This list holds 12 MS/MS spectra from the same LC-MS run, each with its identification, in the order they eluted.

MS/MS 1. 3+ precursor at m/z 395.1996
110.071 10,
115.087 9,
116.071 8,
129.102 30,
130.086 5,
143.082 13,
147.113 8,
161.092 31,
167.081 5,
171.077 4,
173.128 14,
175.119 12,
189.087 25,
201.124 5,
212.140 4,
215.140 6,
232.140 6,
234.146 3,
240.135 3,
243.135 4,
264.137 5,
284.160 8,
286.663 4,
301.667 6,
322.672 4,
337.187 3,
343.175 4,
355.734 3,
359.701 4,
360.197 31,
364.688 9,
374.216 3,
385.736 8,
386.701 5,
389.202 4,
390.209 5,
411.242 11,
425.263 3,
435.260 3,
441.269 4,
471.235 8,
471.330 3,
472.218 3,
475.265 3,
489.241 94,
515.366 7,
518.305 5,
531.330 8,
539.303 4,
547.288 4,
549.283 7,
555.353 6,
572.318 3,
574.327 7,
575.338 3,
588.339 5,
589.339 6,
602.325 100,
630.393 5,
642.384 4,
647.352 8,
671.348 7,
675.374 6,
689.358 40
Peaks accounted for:
| m/z | ion |
|---|---|
| 175.119 | y1 +R |
| 425.263 | y3 +HI |
| 539.303 | y4 +N |
| 411.242 | y7^2+ +PGK |
| 389.202 | parent-H2O^3+ |
| 110.071 | H immonium |
Best match: QMCPGKNHIR
ID confidence: high, 90%
Elemental formula: C48H82N18O13S2
From protein: NADH dehydrogenase (Ubiquinone) 24 kDa subunit (Amuc_1613, B2ULY9)
Measured neutral mass: 1182.577 Da
Another precursor seems to contribute: TSIEQGR (2+), giving b2 189.087, y2 232.140, y3 360.197, y4 489.241, y5 602.325, y6 689.358

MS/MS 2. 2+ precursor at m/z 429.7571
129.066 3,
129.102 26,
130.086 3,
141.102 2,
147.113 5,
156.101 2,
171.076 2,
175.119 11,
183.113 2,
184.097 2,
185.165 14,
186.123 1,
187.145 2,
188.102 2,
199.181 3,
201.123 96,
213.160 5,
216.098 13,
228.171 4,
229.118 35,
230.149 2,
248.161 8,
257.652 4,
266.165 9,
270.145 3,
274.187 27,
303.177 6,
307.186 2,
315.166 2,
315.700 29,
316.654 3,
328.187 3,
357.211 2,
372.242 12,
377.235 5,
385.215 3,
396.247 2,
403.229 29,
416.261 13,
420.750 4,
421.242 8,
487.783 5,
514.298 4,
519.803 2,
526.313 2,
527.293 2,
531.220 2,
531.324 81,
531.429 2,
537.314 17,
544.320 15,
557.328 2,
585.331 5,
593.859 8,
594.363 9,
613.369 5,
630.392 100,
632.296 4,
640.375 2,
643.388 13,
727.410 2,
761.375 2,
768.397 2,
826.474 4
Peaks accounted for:
| m/z | ion |
|---|---|
| 175.119 | y1 +R |
| 274.187 | y2 +V |
| 403.229 | y3 +E |
| 531.324 | y4 +K |
| 266.165 | y4^2+ |
| 630.392 | y5 +V |
| 315.700 | y5^2+ |
| 372.242 | y6^2+ +I |
| 229.118 | b2 +DI |
| 328.187 | b3 +V |
| 385.215 | y3-H2O |
| 514.298 | y4-NH3 |
| 257.652 | y4-NH3^2+ |
| 613.369 | y5-NH3 |
| 307.186 | y5-NH3^2+ |
| 201.123 | a2 |
| 420.750 | parent-H2O^2+ |
| 421.242 | parent-NH3^2+ |
| 185.165 | IV-CO internal |
| 213.160 | IV internal |
| 228.171 | VK internal |
| 357.211 | VKE internal |
Best match: DIVKEVR
ID confidence: very high, 99%
Elemental formula: C37H67N11O12
From protein: Glycoside hydrolase family 31 (Amuc_1008, B2UQU9)
Measured neutral mass: 857.500 Da

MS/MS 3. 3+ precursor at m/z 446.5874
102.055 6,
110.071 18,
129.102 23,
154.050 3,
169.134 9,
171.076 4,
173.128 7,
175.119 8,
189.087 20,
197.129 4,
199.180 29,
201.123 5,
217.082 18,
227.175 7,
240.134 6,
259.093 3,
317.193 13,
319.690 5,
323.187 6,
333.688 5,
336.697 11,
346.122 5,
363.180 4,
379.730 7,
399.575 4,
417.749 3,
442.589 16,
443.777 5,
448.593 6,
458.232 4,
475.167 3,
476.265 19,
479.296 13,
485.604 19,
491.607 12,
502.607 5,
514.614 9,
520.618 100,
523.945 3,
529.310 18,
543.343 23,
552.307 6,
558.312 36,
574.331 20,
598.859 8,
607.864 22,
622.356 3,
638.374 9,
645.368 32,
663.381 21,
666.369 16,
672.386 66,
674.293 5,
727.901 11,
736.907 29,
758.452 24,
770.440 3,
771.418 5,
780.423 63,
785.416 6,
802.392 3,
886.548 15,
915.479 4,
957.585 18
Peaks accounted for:
| m/z | ion |
|---|---|
| 175.119 | y1 +R |
| 363.180 | y3 +MG |
| 476.265 | y4 +L |
| 672.386 | y6 +PV |
| 336.697 | y6^2+ |
| 529.310 | b5 |
| 666.369 | b6 +H |
| 333.688 | b6^2+ |
| 558.312 | y5-NH3 |
| 638.374 | a6 |
| 110.071 | H immonium |
Best match: RITTGHPVLMGR
ID confidence: high, 90%
Elemental formula: C57H100N20O15S
From protein: Dihydrofolate reductase (Amuc_2031, B2UP70)
Measured neutral mass: 1336.740 Da
Another precursor seems to contribute: ILSEEEKAKLAEKAAR (4+), giving b2 227.175, y3 317.193, y5 574.331, y6 645.368, y7 758.452, y8 886.548, y9 957.585

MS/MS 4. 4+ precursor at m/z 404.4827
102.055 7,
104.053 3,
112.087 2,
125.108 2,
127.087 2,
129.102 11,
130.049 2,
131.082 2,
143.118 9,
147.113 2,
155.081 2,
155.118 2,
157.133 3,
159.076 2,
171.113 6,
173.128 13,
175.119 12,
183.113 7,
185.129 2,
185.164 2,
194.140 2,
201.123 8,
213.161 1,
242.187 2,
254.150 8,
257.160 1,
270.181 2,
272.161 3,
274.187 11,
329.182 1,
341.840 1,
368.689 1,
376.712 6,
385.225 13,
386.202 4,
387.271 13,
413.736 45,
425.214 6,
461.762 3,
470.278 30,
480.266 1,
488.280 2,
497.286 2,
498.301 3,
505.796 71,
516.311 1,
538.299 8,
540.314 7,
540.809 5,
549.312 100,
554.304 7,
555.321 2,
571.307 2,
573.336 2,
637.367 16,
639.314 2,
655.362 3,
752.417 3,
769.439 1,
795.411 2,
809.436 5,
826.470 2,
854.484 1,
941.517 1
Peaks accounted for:
| m/z | ion |
|---|---|
| 175.119 | y1 +R |
| 274.187 | y2 +V |
| 387.271 | y3 +L |
| 194.140 | y3^2+ |
| 516.311 | y4 +E |
| 573.336 | y5 +G |
| 242.187 | b2 +IK |
| 571.307 | b5 +EAE |
| 257.160 | y2-NH3 |
| 498.301 | y4-H2O |
| 555.321 | y5-H2O |
| 102.055 | E immonium |
| 112.087 | R-NH3 immonium |
Best match: IKEAEKITEGELVR
ID confidence: high, 90%
Elemental formula: C70H123N19O24
From protein: Uncharacterized protein (Amuc_1409, B2UKV9)
Measured neutral mass: 1613.902 Da
Another precursor seems to contribute: AVVLYSR (2+), giving b2 171.113, b3 270.181, y3 425.214, y4 538.299, y5 637.367

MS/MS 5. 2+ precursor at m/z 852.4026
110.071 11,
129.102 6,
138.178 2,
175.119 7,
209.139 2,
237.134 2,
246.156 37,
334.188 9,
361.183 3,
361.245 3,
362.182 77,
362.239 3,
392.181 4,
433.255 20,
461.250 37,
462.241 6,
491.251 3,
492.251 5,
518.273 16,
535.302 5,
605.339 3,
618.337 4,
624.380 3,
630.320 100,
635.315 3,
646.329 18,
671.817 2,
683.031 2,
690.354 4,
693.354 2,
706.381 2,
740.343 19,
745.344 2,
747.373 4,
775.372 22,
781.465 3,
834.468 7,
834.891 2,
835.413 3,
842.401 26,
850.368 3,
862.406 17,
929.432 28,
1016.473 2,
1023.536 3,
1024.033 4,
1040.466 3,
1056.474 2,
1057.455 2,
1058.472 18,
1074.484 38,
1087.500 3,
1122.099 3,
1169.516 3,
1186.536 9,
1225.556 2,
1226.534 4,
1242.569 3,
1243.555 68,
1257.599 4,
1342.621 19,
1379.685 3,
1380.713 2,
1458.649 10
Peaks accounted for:
| m/z | ion |
|---|---|
| 175.119 | y1 +R |
| 246.156 | y2 +A |
| 361.183 | y3 +D |
| 630.320 | y6 +PAT |
| 745.344 | y7 +D |
| 842.401 | y8 +P |
| 929.432 | y9 +S |
| 1058.472 | y10 +E |
| 1186.536 | y11 +Q |
| 1243.555 | y12 +G |
| 1342.621 | y13 +V |
| 671.817 | y13^2+ |
| 740.343 | y14^2+ +H |
| 362.182 | b3 +[-17.0265]-QIH |
| 461.250 | b4 +V |
| 518.273 | b5 +G |
| 646.329 | b6 +Q |
| 775.372 | b7 +E |
| 862.406 | b8 +S |
| 1074.484 | b10 +PD |
| 1242.569 | b12 +PA |
| 1458.649 | b14 +TD |
| 1040.466 | y10-H2O |
| 1169.516 | y11-NH3 |
| 1226.534 | y12-NH3 |
| 1056.474 | b10-H2O |
| 1057.455 | b10-NH3 |
| 1225.556 | b12-NH3 |
| 334.188 | a3 |
| 433.255 | a4 |
| 618.337 | a6 |
| 747.373 | a7 |
| 209.139 | HV-CO internal |
| 237.134 | HV internal |
| 110.071 | H immonium |
Best match: [-17.0265]-QIHVGQESPDPATDAR
ID confidence: very high, 99%
Elemental formula: C71H110N22O27
From protein: O-acetylhomoserine/O-acetylserine sulfhydrylase (Amuc_2013, B2UP52)
Measured neutral mass: 1702.791 Da

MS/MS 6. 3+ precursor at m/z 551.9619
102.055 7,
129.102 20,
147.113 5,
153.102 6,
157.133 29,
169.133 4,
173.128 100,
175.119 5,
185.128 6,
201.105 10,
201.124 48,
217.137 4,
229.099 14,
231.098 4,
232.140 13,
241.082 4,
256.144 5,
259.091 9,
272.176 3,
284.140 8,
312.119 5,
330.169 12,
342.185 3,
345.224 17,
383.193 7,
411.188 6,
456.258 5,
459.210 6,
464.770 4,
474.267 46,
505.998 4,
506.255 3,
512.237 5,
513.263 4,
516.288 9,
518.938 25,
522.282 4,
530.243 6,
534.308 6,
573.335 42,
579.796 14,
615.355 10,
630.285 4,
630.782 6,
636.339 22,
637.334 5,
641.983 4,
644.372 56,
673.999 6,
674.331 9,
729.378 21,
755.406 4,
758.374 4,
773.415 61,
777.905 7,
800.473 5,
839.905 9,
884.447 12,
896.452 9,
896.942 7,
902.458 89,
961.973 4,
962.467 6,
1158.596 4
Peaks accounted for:
| m/z | ion |
|---|---|
| 175.119 | y1 +R |
| 516.288 | y4 +QVN |
| 615.355 | y5 +V |
| 800.473 | y7 +GK |
| 464.770 | y8^2+ +Q |
| 522.282 | y9^2+ +D |
| 1158.596 | y10 +D |
| 579.796 | y10^2+ |
| 636.339 | y11^2+ +I |
| 729.378 | y12^2+ +W |
| 777.905 | y13^2+ +P |
| 518.938 | y13^3+ |
| 456.258 | y8-NH3^2+ |
| 169.133 | a2 |
Best match: VPWIDDQGKVQVNR
ID confidence: high, 90%
Elemental formula: C73H116N22O22
From protein: Glutamate dehydrogenase (Amuc_2051, B2UP90)
Measured neutral mass: 1652.864 Da
Another precursor seems to contribute: SLEEAVELGR (2+), giving b2 201.124, y2 232.140, y3 345.224, b4 459.210, y4 474.267, b5 530.243, y5 573.335, y6 644.372, y7 773.415, y8 902.458

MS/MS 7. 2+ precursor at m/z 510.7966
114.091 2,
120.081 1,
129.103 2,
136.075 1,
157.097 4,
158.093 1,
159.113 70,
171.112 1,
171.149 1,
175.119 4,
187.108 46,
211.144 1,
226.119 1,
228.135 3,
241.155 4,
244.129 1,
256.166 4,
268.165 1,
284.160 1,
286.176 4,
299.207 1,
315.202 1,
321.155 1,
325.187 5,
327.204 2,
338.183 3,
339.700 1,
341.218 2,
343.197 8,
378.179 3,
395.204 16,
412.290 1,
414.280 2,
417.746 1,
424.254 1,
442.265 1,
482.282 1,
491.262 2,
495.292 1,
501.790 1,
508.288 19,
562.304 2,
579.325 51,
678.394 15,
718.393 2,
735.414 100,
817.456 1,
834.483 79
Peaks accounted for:
| m/z | ion |
|---|---|
| 175.119 | y1 +R |
| 338.183 | y2 +Y |
| 395.204 | y3 +G |
| 508.288 | y4 +L |
| 579.325 | y5 +A |
| 678.394 | y6 +V |
| 339.700 | y6^2+ |
| 735.414 | y7 +G |
| 834.483 | y8 +V |
| 417.746 | y8^2+ |
| 187.108 | b2 +SV |
| 286.176 | b3 +V |
| 343.197 | b4 +G |
| 442.265 | b5 +V |
| 158.093 | y1-NH3 |
| 321.155 | y2-NH3 |
| 378.179 | y3-NH3 |
| 491.262 | y4-NH3 |
| 562.304 | y5-NH3 |
| 718.393 | y7-NH3 |
| 817.456 | y8-NH3 |
| 268.165 | b3-H2O |
| 325.187 | b4-H2O |
| 424.254 | b5-H2O |
| 495.292 | b6-H2O |
| 159.113 | a2 |
| 315.202 | a4 |
| 501.790 | parent-H2O^2+ |
| 129.103 | VG-CO internal |
| 157.097 | VG internal |
| 171.112 | VA internal |
| 228.135 | GVA internal |
| 256.166 | VVG internal |
| 327.204 | VGVA internal |
| 341.218 | GVAL internal |
| 136.075 | Y immonium |
Best match: SVVGVALGYR
ID confidence: very high, 99%
Elemental formula: C46H77N13O13
From protein: Nitroreductase (Amuc_2137, B2UPR8)
Measured neutral mass: 1019.579 Da

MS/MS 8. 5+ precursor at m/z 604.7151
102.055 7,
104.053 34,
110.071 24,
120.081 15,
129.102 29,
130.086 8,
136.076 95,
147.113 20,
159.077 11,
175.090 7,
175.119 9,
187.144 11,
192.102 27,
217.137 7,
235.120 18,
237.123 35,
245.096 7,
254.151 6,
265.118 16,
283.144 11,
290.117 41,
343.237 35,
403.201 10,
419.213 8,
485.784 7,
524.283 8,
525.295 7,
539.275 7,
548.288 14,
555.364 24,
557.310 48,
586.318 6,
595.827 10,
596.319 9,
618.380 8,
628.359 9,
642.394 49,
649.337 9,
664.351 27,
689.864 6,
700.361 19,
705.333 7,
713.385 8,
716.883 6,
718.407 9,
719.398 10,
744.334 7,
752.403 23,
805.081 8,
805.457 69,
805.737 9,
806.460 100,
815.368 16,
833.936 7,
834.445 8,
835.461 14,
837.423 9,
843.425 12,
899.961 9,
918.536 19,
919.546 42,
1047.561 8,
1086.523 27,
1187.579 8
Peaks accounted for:
| m/z | ion |
|---|---|
| 147.113 | y1 +K |
| 343.237 | y3 +PV |
| 586.318 | y6 +GAD |
| 700.361 | y7 +N |
| 837.423 | y8 +H |
| 419.213 | y8^2+ |
| 1047.561 | y10 +PI |
| 524.283 | y10^2+ |
| 718.407 | y13^2+ +KIF |
| 835.461 | y15^2+ +PH |
| 557.310 | y15^3+ |
| 805.081 | y22^3+ |
| 265.118 | b2 +YT |
| 129.102 | y1-H2O |
| 130.086 | y1-NH3 |
| 237.123 | a2 |
| 110.071 | H immonium |
| 120.081 | F immonium |
| 136.076 | Y immonium |
Best match: YTGTIASGHYAIDPHKIFPIHNGADPVK
ID confidence: high, 90%
Elemental formula: C139H207N37O39
From protein: starch synthase (Amuc_1869, B2UN72)
Measured neutral mass: 3018.539 Da
Another precursor seems to contribute: TGMLYSPAIVR (2+), giving b2 159.077, y1 175.119, b3 290.117, b4 403.201, y5 555.364, y6 642.394, y7 805.457, y8 918.536

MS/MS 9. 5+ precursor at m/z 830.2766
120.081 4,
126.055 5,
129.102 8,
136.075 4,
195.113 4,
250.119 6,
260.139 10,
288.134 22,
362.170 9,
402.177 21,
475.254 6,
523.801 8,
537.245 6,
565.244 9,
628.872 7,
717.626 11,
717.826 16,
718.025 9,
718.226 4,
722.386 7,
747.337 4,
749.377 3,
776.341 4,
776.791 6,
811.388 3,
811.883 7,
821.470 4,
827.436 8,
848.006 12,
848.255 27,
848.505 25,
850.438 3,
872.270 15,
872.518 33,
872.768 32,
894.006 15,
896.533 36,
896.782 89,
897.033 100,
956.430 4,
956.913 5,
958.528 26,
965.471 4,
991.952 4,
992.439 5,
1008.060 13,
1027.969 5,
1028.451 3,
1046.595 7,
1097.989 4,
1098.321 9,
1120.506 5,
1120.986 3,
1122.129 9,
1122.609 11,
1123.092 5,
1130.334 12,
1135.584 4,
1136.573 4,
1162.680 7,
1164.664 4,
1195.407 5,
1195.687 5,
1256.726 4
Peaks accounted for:
| m/z | ion |
|---|---|
| 722.386 | y6 |
| 1046.595 | y9 +PVK |
| 523.801 | y9^2+ |
| 1256.726 | y11 +PL |
| 628.872 | y11^2+ |
| 1097.989 | y30^3+ |
| 1130.334 | y31^3+ +P |
| 1162.680 | y32^3+ +P |
| 288.134 | b2 +TW |
| 402.177 | b3 +N |
| 565.244 | b4 +Y |
| 260.139 | a2 |
| 537.245 | a4 |
| 136.075 | Y immonium |
| 1098.321 | y30^3+ isotope |
Best match: TWNYPPPPVIIRPQPPPPRPVPPSPIPLPVKPSLYRS
ID confidence: high, 90%
Elemental formula: C200H308N50O46
From protein: Uncharacterized protein (Amuc_1426, B2UKX5)
Measured neutral mass: 4146.347 Da

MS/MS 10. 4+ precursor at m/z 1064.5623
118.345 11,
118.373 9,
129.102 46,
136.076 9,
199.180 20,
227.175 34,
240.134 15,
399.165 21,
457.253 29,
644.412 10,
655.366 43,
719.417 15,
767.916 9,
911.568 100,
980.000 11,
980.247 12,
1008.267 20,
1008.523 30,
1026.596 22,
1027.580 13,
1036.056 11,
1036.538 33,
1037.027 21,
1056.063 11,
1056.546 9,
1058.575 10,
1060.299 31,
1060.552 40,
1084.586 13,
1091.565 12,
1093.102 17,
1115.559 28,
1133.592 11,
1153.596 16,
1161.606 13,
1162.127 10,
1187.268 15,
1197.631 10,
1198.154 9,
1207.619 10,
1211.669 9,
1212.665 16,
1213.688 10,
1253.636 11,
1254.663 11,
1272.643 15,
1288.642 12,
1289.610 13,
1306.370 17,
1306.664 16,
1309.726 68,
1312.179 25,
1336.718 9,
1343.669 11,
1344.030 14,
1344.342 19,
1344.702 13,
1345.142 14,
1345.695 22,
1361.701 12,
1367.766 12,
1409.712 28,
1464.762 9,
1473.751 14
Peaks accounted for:
| m/z | ion |
|---|---|
| 644.412 | y6 |
| 911.568 | y9 +PAV |
| 1026.596 | y10 +D |
| 1212.665 | y11 +W |
| 1309.726 | y12 +P |
| 655.366 | y12^2+ |
| 719.417 | y13^2+ +K |
| 1036.538 | y18^2+ |
| 1093.102 | y19^2+ +I |
| 1161.606 | y20^2+ +H |
| 1254.663 | y22^2+ +DA |
| 1343.669 | y37^3+ |
| 227.175 | b2 +IL |
| 767.916 | b15^2+ |
| 1288.642 | b24^2+ |
| 1409.712 | b26^2+ +LE |
| 1473.751 | b27^2+ +K |
| 1115.559 | b30^3+ +PWD |
| 1084.586 | y19-NH3^2+ |
| 1464.762 | b27-H2O^2+ |
| 199.180 | a2 |
| 1060.299 | parent-NH3^4+ |
| 399.165 | PWD internal |
| 136.076 | Y immonium |
| 1060.552 | parent-NH3^4+ isotope |
Best match: ILLTGQATHADTIQAVNDAHIDNYLEKPWDPAVLLATAR
ID confidence: high, 90%
Elemental formula: C190H300N52O59
From protein: Response regulator receiver protein (Amuc_0857, B2UQF5)
Measured neutral mass: 4254.220 Da

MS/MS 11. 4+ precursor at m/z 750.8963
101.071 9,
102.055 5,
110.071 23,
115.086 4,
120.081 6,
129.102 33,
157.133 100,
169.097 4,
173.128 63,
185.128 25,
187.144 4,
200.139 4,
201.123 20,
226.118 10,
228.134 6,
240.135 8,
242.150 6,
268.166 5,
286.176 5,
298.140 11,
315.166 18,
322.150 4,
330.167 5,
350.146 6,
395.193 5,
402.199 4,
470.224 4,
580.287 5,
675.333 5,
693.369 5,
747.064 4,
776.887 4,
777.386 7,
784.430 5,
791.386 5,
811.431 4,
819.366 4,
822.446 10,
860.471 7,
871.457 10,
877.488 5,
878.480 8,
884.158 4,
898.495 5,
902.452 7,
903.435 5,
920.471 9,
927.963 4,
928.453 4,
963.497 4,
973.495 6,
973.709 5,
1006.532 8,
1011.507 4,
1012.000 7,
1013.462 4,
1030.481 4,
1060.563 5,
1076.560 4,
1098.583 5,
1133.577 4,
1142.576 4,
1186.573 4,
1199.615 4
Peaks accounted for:
| m/z | ion |
|---|---|
| 580.287 | y4 |
| 693.369 | y5 +L |
| 877.488 | y7 +AI |
| 1006.532 | y8 +E |
| 1060.563 | y19^2+ |
| 1199.615 | y21^2+ +DY |
| 871.457 | y23^3+ +TI |
| 920.471 | y24^3+ +F |
| 242.150 | b3 +GAL |
| 860.471 | y7-NH3 |
| 1133.577 | y20-NH3^2+ |
| 101.071 | a2 |
| 102.055 | E immonium |
| 120.081 | F immonium |
Best match: GALFTIDYGMKAGALDLEKEAILQNYR
ID confidence: high, 90%
Elemental formula: C135H214N34O41S
From protein: Uncharacterized protein (Amuc_0533, B2UP01)
Measured neutral mass: 2999.556 Da

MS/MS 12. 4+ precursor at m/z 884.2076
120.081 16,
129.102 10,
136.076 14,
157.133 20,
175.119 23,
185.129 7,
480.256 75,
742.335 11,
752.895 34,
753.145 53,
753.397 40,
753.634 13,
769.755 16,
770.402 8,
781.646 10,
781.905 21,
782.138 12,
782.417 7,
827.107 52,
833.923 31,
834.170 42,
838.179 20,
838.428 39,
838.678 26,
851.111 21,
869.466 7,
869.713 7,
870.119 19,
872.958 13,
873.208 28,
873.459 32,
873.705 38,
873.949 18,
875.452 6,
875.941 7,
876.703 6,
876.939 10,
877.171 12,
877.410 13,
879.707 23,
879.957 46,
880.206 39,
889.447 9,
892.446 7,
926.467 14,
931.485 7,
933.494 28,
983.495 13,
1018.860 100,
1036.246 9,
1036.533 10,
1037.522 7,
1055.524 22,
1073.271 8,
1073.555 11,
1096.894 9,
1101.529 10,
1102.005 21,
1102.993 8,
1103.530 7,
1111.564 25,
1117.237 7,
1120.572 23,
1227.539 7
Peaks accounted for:
| m/z | ion |
|---|---|
| 175.119 | y1 +R |
| 480.256 | y4 +YAA |
| 926.467 | y8 |
| 1055.524 | y9 +E |
| 892.446 | y16^2+ |
| 851.111 | y23^3+ |
| 889.447 | y24^3+ +D |
| 1117.237 | y30^3+ |
| 838.179 | y30^4+ |
| 185.129 | b2 +AL |
| 983.495 | b9 |
| 933.494 | b17^2+ |
| 769.755 | b21^3+ |
| 827.107 | b23^3+ +GD |
| 870.119 | b24^3+ +E |
| 931.485 | b26^3+ +AL |
| 1018.860 | b28^3+ +FD |
| 1096.894 | b30^3+ +YA |
| 1120.572 | b31^3+ +A |
| 1037.522 | y9-H2O |
| 157.133 | a2 |
| 879.707 | parent-H2O^4+ |
| 879.957 | parent-NH3^4+ |
| 120.081 | F immonium |
| 136.076 | Y immonium |
| 838.428 | y30^4+ isotope |
| 838.678 | y30^4+ 2nd isotope |
| 880.206 | parent-NH3^4+ isotope |
Best match: ALPEDSVRDTVNAIIRDVSVRGDEALFDYAAR
ID confidence: high, 90%
Elemental formula: C152H245N45O52
From protein: Histidinol dehydrogenase (Amuc_1714, B2UMH6)
Measured neutral mass: 3532.801 Da

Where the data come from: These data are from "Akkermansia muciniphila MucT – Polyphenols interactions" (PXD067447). Source organism: Akkermansia muciniphila ATCC BAA-835. Experimental condition: strain: MucT (ATCC BAA-835); material: cells; medium: basal medium; treatment: vehicle control; time: 12 h. For digestion, trypsin was used. Tandem mass spectra were obtained on Orbitrap Exploris 480 by means of HCD fragmentation.